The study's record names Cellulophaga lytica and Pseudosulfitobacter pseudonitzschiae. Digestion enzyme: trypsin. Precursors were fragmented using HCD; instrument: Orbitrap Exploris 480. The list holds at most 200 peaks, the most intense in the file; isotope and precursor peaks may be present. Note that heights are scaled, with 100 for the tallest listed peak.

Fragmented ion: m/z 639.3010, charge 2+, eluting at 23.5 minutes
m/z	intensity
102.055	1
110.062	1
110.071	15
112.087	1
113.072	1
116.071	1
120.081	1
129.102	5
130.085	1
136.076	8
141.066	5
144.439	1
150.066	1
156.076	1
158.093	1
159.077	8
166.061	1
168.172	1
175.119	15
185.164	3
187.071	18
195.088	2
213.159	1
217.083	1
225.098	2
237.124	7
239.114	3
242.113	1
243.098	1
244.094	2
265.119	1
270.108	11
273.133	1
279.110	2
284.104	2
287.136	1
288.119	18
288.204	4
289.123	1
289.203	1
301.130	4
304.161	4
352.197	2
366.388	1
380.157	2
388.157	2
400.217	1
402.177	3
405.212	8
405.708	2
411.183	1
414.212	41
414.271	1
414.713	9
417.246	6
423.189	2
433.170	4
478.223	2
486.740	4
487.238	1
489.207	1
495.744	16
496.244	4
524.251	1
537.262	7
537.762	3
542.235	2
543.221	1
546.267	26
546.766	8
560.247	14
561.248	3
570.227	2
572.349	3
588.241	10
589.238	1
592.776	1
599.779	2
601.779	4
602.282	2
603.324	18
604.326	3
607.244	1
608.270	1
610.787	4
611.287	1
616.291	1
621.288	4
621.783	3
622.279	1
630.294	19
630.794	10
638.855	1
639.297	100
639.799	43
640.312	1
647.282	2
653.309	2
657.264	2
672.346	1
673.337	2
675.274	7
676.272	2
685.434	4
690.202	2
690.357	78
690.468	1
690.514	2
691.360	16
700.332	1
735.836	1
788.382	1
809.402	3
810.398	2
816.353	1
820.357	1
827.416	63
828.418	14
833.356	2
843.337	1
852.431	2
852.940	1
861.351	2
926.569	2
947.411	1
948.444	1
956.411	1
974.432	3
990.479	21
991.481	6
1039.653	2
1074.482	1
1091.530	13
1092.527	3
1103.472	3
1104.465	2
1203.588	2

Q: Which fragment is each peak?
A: immonium E = 102.055, immonium H = 110.071, immonium R-NH3 = 112.087, immonium Y = 136.076, y1-NH3 = 158.093, a2 = 159.077, y1 = 175.119, b2 = 187.071, int(HS) = 225.098, int(TY-CO) = 237.124, int(TY) = 265.119, b3-H2O = 270.108, int(YH-CO) = 273.133, y2-NH3 = 287.136, b3 = 288.119, b3 M+1 = 289.123, int(YH) = 301.130, y2 = 304.161, y3-NH3 = 400.217, int(TYH) = 402.177, y6²⁺ = 414.212, y6²⁺ M+1 = 414.713, y3 = 417.246, b4-H2O = 433.170, y7-H2O²⁺ = 486.740, y7-H2O²⁺ M+1 = 487.238, int(TYHS) = 489.207, y7²⁺ = 495.744, y7²⁺ M+1 = 496.244, y8-H2O²⁺ = 537.262, y8-H2O²⁺ M+1 = 537.762, y8²⁺ = 546.267, y8²⁺ M+1 = 546.766, a5 = 560.247, a5 M+1 = 561.248, b5-H2O = 570.227, b5 = 588.241, y9-H2O²⁺ = 601.779, y9-H2O²⁺ M+1 = 602.282, y4 = 603.324, y4 M+1 = 604.326, y9²⁺ = 610.787, y9²⁺ M+1 = 611.287, precursor-H2O²⁺ = 630.294, precursor-H2O²⁺ M+1 = 630.794, precursor²⁺ = 639.297, precursor²⁺ M+1 = 639.799, a6 = 647.282, b6-H2O = 657.264, y5-H2O = 672.346, y5-NH3 = 673.337, b6 = 675.274, b6 M+1 = 676.272, y5 = 690.357, y5 M+1 = 691.360, y6-H2O = 809.402, y6 = 827.416, y6 M+1 = 828.418, a7 = 833.356, b7-H2O = 843.337, b7 = 861.351, b8 = 974.432, y7 = 990.479, y7 M+1 = 991.481, y8 = 1091.530, y8 M+1 = 1092.527, b9 = 1103.472, b9 M+1 = 1104.465

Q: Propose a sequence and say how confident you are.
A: GETYHSWLER, probability 99%

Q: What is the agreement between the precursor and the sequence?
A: Calculated m/z 639.2991 implies an error of +3.0 ppm.

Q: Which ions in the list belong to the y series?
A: y1, y2, y3, y4, y5, y6, y7, y8 and y9.